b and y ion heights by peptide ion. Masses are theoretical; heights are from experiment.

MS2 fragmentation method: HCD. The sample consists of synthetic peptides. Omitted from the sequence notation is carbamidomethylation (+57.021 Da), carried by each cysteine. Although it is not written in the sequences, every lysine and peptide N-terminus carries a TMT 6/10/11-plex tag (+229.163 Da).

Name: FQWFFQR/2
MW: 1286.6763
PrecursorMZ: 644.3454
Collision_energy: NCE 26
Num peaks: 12
175.119 889 y1+
303.178 70 y2+
377.239 480 b1+
450.246 90 y3+
505.297 480 b2+
597.314 160 y4+
691.377 589 b3+
783.394 320 y5+
838.445 999 b4+
911.452 539 y6+
985.513 709 b5+
1113.572 779 b6+

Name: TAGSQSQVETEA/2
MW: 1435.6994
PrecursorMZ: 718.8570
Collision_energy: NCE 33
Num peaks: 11
219.098 40 y2+
320.145 90 y3+
402.255 30 b2+
459.276 100 b3+
546.308 190 b4+
674.367 559 b5+
761.399 300 b6+
889.458 999 b7+
988.526 480 b8+
1117.569 340 b9+
1218.616 30 b10+

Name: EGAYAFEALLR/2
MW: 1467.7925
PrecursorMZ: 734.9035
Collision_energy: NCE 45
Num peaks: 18
175.119 999 y1+
288.203 120 y2+
359.213 260 b1+
401.287 60 y3+
416.234 220 b2+
472.324 290 y4+
487.271 370 b3+
601.367 30 y5+
650.335 410 b4+
721.372 539 b5+
748.435 30 y6+
819.472 30 y7+
868.440 180 b6+
982.536 30 y8+
997.483 170 b7+
1053.573 10 y9+
1068.520 60 b8+
1110.594 70 y10+

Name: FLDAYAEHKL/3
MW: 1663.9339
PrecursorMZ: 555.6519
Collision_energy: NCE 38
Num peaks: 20
313.713 669 y3++
377.239 160 b1+
378.234 90 y4++
413.753 110 y5++
489.360 999 y2+
530.803 70 y7++
588.317 20 y8++
588.798 100 b8++
605.350 789 b3+
626.419 460 y3+
644.859 20 y9++
676.387 859 b4+
755.461 180 y4+
826.498 130 y5+
839.450 380 b5+
910.487 230 b6+
989.562 20 y6+
1039.530 230 b7+
1060.599 10 y7+
1175.626 10 y8+

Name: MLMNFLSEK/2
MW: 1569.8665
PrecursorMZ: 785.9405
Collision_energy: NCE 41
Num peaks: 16
361.211 999 b1+
376.276 460 y1+
474.295 739 b2+
505.318 220 y2+
592.350 549 y3+
605.335 430 b3+
705.434 260 y4+
719.378 629 b4+
852.503 170 y5+
866.447 370 b5+
966.546 170 y6+
979.531 180 b6+
1066.563 80 b7+
1097.586 140 y7+
1195.605 40 b8+
1210.670 90 y8+

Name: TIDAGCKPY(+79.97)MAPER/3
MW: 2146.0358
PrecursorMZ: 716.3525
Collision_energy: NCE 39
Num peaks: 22
175.119 999 y1+
304.162 40 y2+
331.218 400 b1+
401.214 390 y3+
444.302 150 b2+
472.191 30 y7++
472.251 130 y4+
559.329 949 b3+
602.842 739 b7++
630.366 120 b4+
650.820 80 y8++
687.387 110 b5+
759.346 60 y10++
772.883 100 b9++
794.864 400 y11++
838.403 160 b10++
847.418 90 b6+
852.378 60 y12++
873.922 190 b11++
908.920 60 y13++
943.374 400 y7+
986.969 160 b13++

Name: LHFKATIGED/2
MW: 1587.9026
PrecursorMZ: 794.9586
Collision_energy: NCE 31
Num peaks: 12
343.254 679 b1+
480.313 320 b2+
528.342 529 b5++
578.866 939 b6++
623.835 260 y9++
627.382 180 b3+
635.408 899 b7++
663.919 410 b8++
728.440 999 b9++
962.536 180 y7+
1109.604 210 y8+
1246.663 260 y9+

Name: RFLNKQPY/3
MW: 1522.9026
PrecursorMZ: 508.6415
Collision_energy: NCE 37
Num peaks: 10
182.081 110 y1+
193.639 100 b1++
279.134 999 y2+
380.737 60 b4++
386.271 50 b1+
559.366 380 b5++
623.395 280 b6++
760.467 230 b4+
764.450 50 y4+
878.493 50 y5+

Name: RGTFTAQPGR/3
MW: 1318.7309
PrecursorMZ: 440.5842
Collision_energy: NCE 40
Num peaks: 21
165.100 80 y3++
175.119 999 y1+
193.639 70 b1++
222.150 20 b2++
232.140 140 y2+
272.674 30 b3++
329.193 779 y3+
346.208 30 b4++
386.271 50 b1+
396.732 220 b5++
432.250 160 b6++
457.252 140 y4+
496.280 140 b7++
528.289 320 y5+
544.340 60 b3+
629.337 190 y6+
691.409 50 b4+
776.405 90 y7+
792.457 80 b5+
863.494 90 b6+
934.474 60 y9+